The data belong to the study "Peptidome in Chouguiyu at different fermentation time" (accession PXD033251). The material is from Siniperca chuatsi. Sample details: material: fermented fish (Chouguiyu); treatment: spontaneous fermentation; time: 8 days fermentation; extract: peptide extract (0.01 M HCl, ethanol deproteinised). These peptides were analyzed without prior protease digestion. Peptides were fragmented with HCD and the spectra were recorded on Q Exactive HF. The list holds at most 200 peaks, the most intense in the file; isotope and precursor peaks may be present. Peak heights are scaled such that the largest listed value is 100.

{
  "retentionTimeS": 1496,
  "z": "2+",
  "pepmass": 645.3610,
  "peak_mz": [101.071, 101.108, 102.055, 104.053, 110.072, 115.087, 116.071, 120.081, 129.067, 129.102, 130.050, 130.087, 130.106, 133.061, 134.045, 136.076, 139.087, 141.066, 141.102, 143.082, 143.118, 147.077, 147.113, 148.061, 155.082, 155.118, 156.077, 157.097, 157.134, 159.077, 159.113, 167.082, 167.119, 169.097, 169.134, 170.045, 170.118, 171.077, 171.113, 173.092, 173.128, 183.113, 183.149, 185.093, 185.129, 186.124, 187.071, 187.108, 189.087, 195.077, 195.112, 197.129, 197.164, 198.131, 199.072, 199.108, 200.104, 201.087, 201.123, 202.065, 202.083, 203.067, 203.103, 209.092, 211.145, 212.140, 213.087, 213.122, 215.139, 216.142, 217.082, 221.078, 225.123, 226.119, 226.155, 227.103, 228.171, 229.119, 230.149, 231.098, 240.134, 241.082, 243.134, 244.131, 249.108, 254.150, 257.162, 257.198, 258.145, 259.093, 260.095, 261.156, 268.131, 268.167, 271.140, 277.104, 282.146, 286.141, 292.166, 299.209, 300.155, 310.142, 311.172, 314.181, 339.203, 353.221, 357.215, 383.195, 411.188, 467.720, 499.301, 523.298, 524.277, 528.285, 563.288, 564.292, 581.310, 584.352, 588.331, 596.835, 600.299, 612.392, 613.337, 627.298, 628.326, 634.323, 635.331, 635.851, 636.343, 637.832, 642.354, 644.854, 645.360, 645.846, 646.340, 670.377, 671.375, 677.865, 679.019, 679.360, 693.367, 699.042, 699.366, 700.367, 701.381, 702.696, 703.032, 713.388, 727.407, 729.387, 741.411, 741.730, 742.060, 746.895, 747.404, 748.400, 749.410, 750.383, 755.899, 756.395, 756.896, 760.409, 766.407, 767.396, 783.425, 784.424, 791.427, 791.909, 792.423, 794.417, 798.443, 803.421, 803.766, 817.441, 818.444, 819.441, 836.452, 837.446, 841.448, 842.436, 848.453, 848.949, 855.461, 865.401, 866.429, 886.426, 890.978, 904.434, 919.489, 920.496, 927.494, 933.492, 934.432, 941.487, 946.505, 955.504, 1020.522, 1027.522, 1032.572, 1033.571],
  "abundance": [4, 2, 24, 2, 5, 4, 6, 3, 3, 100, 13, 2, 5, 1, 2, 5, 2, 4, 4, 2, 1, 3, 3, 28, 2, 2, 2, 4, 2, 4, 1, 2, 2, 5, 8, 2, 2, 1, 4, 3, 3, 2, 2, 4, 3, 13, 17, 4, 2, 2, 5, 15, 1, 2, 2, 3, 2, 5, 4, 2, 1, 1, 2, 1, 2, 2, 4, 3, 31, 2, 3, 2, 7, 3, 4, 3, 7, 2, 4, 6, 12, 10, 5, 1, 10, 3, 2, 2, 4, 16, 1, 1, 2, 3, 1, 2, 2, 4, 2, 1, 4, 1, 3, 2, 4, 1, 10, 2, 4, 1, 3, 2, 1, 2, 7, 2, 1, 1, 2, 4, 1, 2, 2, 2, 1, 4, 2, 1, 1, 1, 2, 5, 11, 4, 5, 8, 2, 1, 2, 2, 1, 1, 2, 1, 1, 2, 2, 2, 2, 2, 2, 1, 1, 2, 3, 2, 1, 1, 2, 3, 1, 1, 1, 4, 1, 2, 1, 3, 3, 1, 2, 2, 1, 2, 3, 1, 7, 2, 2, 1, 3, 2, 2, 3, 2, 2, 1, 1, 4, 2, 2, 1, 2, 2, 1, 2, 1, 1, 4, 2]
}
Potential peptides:
1. KEITALAPSTMK (90%)
Mods: none | Theoretical neutral mass: 1288.7061 Da | Mass error: +1.1 ppm | Explained intensity: 27% | Measured neutral mass: 1288.707 Da
Fragment annotation:
a1 101.11
Imm-E 102.06
Imm-M 104.05
y1-H2O 129.10
y1-NH3 130.09
y1-H2O+i 130.11
y1 147.11
a2 230.15
b2-H2O 240.13
b2 258.15
b3-H2O 353.22
y5 563.29
y5+i 564.29
y11^2 581.31
y6 634.32
y6+i 635.33
precursor-H2O^2 636.34
precursor^2 645.36
y7-H2O 729.39
y7 747.40
y7+i 748.40
y8 818.44
y8+i 819.44
y9 919.49
y9+i 920.50
y10 1032.57
y10+i 1033.57